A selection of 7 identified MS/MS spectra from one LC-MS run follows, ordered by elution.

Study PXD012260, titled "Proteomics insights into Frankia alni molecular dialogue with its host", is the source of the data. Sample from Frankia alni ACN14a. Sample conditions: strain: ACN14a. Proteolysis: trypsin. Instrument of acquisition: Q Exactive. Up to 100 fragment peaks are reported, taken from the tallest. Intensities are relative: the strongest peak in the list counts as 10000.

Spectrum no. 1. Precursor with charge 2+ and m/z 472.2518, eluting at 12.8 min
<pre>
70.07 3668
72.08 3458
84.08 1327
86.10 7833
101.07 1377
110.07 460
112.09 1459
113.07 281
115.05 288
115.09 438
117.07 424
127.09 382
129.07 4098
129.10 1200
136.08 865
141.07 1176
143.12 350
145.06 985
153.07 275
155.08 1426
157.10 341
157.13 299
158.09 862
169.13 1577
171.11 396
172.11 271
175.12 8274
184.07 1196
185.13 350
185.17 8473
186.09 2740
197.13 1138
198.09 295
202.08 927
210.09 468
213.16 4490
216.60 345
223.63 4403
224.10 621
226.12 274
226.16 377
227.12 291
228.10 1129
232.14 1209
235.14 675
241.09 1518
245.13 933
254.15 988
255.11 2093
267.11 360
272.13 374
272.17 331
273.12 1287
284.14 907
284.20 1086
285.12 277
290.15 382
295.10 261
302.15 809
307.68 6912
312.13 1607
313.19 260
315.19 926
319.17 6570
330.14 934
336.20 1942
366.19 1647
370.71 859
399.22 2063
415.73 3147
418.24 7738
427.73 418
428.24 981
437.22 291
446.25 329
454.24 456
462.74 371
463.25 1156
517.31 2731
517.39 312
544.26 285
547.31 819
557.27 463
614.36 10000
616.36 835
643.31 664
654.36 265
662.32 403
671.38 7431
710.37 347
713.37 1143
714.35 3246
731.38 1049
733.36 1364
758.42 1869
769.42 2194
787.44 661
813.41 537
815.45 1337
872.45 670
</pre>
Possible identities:
1) AGGSGPVVSGR (0.99)
Identified fragments: 70.07: imm(P); 72.08: imm(V); 101.07: a2; 112.09: imm(R-NH3); 115.05: internal GG; 117.07: internal GS-CO; 127.09: internal GP-CO; 129.07: b2; 145.06: internal GS; 155.08: internal GP; 158.09: a3; 169.13: internal PV-CO; 175.12: y1; 184.07: internal GGS-H2O; 186.09: b3; 197.13: internal PV; 202.08: internal GGS; 232.14: y2; 245.13: a4; 254.15: internal GPV; 255.11: b4-H2O; 273.12: b4; 302.15: y3-NH3; 307.68: y6²⁺; 312.13: b5-H2O; 319.17: y3; 330.14: b5; 336.20: y7²⁺; 370.71: y8-H2O²⁺; 399.22: y9-H2O²⁺; 418.24: y4; 427.73: y10-H2O²⁺; 517.31: y5; 614.36: y6; 654.36: y7-NH3; 671.38: y7; 758.42: y8
Probably mixed in: IVAVDRDR, charge 2, m/z 472.27; its peaks: 213.16: b2; 284.20: b3; 290.15: y2; 446.25: y3; 731.38: y6; 769.42: b7

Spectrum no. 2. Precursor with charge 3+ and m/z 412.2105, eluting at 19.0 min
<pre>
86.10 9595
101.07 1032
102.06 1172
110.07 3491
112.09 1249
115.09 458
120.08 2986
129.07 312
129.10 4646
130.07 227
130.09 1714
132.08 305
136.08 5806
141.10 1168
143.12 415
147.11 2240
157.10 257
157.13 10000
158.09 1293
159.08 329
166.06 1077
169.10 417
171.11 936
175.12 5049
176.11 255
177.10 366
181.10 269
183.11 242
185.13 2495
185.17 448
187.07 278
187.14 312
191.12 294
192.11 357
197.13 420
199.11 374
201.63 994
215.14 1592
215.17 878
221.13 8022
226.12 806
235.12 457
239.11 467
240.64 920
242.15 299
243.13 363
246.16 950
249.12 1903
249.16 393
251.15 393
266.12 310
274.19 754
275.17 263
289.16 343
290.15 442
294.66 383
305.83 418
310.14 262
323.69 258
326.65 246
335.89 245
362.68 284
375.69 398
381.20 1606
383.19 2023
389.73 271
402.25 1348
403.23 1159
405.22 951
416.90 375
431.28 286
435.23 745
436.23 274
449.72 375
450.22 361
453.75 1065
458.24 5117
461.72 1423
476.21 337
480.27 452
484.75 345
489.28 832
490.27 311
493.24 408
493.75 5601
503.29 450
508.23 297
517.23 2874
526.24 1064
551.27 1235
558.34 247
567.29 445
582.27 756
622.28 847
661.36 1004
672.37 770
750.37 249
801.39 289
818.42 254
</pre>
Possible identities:
1) TFAPTEADARR (0.99)
Identified fragments: 102.06: imm(E); 112.09: imm(R-NH3); 120.08: imm(F); 158.09: y1-NH3; 175.12: y1; 201.63: y3²⁺; 221.13: a2; 249.12: b2; 294.66: y5²⁺; 305.83: y8³⁺; 402.25: y3; 449.72: y8-NH3²⁺; 458.24: y8²⁺; 484.75: y9-H2O²⁺; 493.75: y9²⁺; 567.29: y10²⁺; 801.39: y7-NH3; 818.42: y7

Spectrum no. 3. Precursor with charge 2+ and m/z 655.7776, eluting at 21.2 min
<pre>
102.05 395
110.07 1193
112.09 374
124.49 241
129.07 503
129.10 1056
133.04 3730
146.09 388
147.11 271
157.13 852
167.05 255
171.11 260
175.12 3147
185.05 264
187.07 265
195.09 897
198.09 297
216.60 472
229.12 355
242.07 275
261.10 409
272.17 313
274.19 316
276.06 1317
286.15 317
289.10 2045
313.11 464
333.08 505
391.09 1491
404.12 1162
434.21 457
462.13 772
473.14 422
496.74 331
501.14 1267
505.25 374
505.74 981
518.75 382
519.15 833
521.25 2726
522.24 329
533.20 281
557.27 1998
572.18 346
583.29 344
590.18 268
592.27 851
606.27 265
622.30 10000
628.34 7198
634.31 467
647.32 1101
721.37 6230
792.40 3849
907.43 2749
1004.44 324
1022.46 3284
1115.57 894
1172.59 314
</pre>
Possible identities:
1) AGC(+57.02)DDAVTSC(+57.02)VR (0.99)
Identified fragments: 112.09: imm(R-NH3); 129.07: b2; 133.04: imm(C(cam)); 171.11: internal AV; 175.12: y1; 187.07: internal DA; 261.10: a3; 274.19: y2; 276.06: internal C(+57.02)D; 289.10: b3; 391.09: internal C(+57.02)DD; 404.12: b4; 434.21: y3; 462.13: internal C(+57.02)DDA; 501.14: b5-H2O; 519.15: b5; 521.25: y4; 572.18: b6-H2O; 590.18: b6; 622.30: y5; 721.37: y6; 792.40: y7; 907.43: y8; 1004.44: y9-H2O; 1022.46: y9

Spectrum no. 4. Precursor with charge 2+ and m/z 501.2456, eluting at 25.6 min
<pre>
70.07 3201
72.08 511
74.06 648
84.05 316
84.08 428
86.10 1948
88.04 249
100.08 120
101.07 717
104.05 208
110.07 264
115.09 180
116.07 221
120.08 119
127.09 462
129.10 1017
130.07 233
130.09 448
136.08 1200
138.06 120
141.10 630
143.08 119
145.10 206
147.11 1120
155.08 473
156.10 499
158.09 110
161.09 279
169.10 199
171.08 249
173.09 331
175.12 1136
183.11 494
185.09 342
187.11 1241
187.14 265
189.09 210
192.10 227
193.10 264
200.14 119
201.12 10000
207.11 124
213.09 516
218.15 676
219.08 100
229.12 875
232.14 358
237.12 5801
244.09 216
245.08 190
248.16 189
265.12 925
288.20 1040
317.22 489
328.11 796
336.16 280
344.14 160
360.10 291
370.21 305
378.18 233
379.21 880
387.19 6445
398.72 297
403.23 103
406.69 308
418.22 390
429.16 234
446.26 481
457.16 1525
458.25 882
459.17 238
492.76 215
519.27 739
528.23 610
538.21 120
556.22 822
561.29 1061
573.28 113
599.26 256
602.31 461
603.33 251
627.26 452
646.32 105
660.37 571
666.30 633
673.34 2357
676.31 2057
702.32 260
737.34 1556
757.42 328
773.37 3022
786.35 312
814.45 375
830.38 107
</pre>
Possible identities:
1) DIPDDEVAK (0.90)
Identified fragments: 70.07: imm(P); 72.08: imm(V); 84.05: imm(E-H2O); 84.08: imm(K-NH3); 86.10: imm(L/I); 88.04: a1; 129.10: y1-H2O; 130.09: y1-NH3; 147.11: y1; 185.09: internal PD-CO; 200.14: y2-H2O; 201.12: a2; 213.09: internal PD; 218.15: y2; 229.12: b2; 245.08: internal DE; 317.22: y3; 328.11: internal PDD; 360.10: internal DDE; 378.18: y7-H2O²⁺; 387.19: y7²⁺; 446.26: y4; 457.16: internal PDDE; 459.17: internal DDEV; 528.23: a5; 538.21: b5-H2O; 556.22: b5; 561.29: y5; 627.26: internal PDDEVA; 676.31: y6; 773.37: y7
Probably mixed in: ATQEDPWR, charge 2, m/z 501.74; its peaks: 173.09: b2; 175.12: y1; 458.25: y3; 573.28: y4; 702.32: y5; 830.38: y6

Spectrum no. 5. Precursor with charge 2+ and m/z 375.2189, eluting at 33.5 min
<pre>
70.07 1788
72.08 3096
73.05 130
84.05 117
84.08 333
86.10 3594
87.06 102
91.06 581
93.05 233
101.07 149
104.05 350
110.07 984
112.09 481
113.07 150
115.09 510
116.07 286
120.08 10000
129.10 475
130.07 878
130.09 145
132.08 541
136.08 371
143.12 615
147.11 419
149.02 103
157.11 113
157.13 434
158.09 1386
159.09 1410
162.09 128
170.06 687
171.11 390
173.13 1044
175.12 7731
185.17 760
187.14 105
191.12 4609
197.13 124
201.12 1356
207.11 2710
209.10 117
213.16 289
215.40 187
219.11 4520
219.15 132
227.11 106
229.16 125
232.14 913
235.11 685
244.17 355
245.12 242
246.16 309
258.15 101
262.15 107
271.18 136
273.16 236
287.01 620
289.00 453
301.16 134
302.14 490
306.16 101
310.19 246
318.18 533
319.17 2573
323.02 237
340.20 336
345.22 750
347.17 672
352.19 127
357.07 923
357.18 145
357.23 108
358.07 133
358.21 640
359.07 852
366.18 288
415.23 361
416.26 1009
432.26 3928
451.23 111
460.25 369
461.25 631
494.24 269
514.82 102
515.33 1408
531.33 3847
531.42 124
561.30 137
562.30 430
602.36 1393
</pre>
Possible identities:
1) FAVLGSR (0.99)
Identified fragments: 72.08: imm(V); 86.10: imm(L/I); 112.09: imm(R-NH3); 120.08: imm(F); 143.12: internal AV-CO; 157.11: y1-H2O; 158.09: y1-NH3; 171.11: internal AV; 175.12: y1; 185.17: internal VL-CO; 191.12: a2; 213.16: internal VL; 219.11: b2; 245.12: y2-NH3; 258.15: internal LGS; 262.15: y2; 301.16: y3-H2O; 318.18: b3; 319.17: y3; 415.23: y4-NH3; 432.26: y4; 531.33: y5; 602.36: y6

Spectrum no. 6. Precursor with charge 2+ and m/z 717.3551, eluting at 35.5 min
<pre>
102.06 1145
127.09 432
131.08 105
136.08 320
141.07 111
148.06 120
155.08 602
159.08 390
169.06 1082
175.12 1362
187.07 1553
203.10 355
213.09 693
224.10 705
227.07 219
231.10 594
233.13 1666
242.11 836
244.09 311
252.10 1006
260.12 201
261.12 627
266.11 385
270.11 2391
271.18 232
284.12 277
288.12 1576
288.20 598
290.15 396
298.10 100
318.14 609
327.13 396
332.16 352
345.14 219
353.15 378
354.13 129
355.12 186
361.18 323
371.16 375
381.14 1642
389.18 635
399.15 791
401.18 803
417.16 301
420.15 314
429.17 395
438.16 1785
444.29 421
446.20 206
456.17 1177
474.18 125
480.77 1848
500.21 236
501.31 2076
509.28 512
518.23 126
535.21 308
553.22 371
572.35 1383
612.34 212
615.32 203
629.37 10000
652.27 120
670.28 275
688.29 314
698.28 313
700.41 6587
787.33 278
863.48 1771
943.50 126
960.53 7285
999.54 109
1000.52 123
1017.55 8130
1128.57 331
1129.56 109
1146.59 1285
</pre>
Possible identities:
1) EGTEGPYAGAGGVLR (0.99)
Identified fragments: 102.06: a1; 127.09: internal GP-CO; 136.08: imm(Y); 155.08: internal GP; 159.08: a2; 169.06: b2-H2O; 175.12: y1; 187.07: b2; 203.10: internal TE-CO; 213.09: internal TE-H2O; 231.10: internal TE; 233.13: internal PY-CO; 260.12: a3; 261.12: internal PY; 266.11: internal EGP-H2O; 270.11: b3-H2O; 271.18: y2-NH3; 284.12: internal EGP; 288.12: b3; 288.20: y2; 318.14: internal GPY; 332.16: internal PYA; 345.14: internal GTEG; 389.18: internal GPYA; 399.15: b4-H2O; 417.16: b4; 444.29: y4; 456.17: b5-H2O; 474.18: b5; 480.77: y10²⁺; 501.31: y5; 509.28: y11²⁺; 553.22: b6-H2O; 572.35: y6; 612.34: y7-NH3; 615.32: y13-H2O²⁺; 629.37: y7; 700.41: y8; 787.33: b8-H2O; 863.48: y9; 943.50: y10-NH3; 960.53: y10; 1000.52: y11-NH3; 1017.55: y11; 1128.57: y12-H2O; 1129.56: y12-NH3; 1146.59: y12

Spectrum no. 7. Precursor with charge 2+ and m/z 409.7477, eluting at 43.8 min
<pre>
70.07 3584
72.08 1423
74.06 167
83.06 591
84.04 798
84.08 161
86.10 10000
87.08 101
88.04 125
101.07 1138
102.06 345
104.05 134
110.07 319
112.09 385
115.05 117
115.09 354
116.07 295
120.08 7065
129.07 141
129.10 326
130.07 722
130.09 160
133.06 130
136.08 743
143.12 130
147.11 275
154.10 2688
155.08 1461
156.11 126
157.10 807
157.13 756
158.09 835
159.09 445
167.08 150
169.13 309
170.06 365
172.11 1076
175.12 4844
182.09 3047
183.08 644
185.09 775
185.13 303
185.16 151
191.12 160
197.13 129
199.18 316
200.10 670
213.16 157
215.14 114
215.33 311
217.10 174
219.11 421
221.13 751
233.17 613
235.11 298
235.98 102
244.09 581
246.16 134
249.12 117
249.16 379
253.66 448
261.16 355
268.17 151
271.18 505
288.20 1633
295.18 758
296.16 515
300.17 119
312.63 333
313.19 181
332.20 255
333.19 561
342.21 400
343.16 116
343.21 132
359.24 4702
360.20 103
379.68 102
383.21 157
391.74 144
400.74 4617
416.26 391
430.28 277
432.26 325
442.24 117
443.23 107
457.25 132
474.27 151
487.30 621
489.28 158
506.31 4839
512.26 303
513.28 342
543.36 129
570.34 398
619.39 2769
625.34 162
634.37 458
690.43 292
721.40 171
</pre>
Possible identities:
1) QALFALR (0.99)
Identified fragments: 84.04: imm(Q-NH3); 86.10: imm(L/I); 101.07: a1; 112.09: imm(R-NH3); 120.08: imm(F); 157.13: internal AL-CO; 158.09: y1-NH3; 172.11: a2; 175.12: y1; 182.09: b2-H2O; 183.08: b2-NH3; 185.13: internal AL; 191.12: internal FA-CO; 200.10: b2; 219.11: internal FA; 233.17: internal LF-CO; 253.66: y4²⁺; 261.16: internal LF; 271.18: y2-NH3; 288.20: y2; 295.18: b3-H2O; 296.16: b3-NH3; 313.19: b3; 332.20: internal ALF; 342.21: y3-NH3; 359.24: y3; 400.74: precursor-H2O²⁺; 442.24: b4-H2O; 443.23: b4-NH3; 489.28: y4-NH3; 506.31: y4; 513.28: b5-H2O; 619.39: y5; 690.43: y6